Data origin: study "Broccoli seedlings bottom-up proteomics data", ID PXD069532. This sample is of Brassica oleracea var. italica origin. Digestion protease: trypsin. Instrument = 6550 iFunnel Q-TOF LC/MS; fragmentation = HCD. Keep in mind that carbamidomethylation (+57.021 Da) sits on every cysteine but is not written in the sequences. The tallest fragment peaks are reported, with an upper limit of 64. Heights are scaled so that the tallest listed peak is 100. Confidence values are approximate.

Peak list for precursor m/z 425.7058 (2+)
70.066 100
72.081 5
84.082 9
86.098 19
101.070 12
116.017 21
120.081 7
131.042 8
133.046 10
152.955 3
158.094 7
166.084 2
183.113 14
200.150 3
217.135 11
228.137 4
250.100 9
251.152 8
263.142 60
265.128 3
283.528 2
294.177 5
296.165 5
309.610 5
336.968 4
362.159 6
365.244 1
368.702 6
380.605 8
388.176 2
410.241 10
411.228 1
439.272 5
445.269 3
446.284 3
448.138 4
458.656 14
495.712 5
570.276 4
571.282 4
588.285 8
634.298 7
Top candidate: QVSICPF
Confidence in the match: moderate, 80%
Neutral mass: 849.397 Da
Annotated peaks:
166.08: y1
263.14: y2
228.14: b2
588.29: b5
410.24: b4-H2O
411.23: b4-NH3
570.28: b5-H2O
101.07: a1
70.07: Imm-P
72.08: Imm-V
86.10: Imm-L/I
120.08: Imm-F